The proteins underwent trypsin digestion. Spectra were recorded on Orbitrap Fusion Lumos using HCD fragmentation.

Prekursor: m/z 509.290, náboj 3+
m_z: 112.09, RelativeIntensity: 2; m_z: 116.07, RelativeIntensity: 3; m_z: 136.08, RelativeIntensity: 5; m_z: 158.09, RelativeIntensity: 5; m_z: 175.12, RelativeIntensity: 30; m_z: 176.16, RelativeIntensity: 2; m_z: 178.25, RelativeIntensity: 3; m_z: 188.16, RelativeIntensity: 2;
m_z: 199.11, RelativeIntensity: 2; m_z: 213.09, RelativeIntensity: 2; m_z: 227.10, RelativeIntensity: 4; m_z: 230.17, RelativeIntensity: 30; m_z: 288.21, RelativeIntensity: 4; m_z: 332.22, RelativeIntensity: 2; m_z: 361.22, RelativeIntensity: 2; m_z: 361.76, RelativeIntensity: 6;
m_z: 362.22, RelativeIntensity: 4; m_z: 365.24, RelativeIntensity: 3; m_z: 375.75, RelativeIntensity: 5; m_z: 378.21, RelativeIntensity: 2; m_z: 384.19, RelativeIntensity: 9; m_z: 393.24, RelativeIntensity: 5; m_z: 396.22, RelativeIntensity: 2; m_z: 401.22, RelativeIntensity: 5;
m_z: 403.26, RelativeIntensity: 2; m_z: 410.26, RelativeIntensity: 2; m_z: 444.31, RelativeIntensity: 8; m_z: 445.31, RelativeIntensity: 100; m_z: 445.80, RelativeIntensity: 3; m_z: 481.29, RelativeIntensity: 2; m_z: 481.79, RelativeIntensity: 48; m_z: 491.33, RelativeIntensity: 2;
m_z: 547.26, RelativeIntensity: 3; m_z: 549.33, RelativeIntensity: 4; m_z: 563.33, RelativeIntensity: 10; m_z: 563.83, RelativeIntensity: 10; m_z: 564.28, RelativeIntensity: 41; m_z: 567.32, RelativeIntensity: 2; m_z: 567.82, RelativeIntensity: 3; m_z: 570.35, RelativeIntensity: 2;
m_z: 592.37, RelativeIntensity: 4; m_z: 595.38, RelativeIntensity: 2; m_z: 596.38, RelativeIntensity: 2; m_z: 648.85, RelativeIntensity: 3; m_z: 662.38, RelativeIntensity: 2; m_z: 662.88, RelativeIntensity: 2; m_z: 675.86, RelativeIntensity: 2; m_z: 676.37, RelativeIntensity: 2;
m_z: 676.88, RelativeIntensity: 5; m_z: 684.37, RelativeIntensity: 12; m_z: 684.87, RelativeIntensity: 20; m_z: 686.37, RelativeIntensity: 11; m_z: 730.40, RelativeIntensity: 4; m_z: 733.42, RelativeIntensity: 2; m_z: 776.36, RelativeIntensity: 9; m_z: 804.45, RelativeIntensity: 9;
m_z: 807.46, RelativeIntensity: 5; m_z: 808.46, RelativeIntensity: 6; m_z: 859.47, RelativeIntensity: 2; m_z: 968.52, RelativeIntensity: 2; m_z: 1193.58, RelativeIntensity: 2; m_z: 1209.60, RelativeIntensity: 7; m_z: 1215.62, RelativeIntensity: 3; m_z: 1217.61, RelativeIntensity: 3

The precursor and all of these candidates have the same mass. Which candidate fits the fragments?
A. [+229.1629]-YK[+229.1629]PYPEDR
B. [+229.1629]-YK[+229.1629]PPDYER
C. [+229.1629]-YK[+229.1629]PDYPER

Best fit: C
Series b and y, matched ions: 6 for A, 6 for B and 10 for C.

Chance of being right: 98%
Marked peaks:
* 481.79 = b_4^2
* 564.28 = y_4
* 175.12 = y_1
* 230.17 = intact tag
* 563.33 = b_5^2
* 563.83 = b_5^2 M+1
* 776.36 = y_6
* 384.19 = y_3-NH3
* 136.08 = Y immonium
* 375.75 = b_2^2
* 393.24 = b_1
* 401.22 = y_3
* 158.09 = y_1-NH3
* 365.24 = a_1
* 547.26 = y_4-NH3
* 567.82 = y_7^2 M+1
* 676.37 = b_7^2
* 567.32 = y_7^2
* 733.42 = internal K[+229.1629]PDY
* 112.09 = R-NH3 immonium
* 570.35 = internal K[+229.1629]PD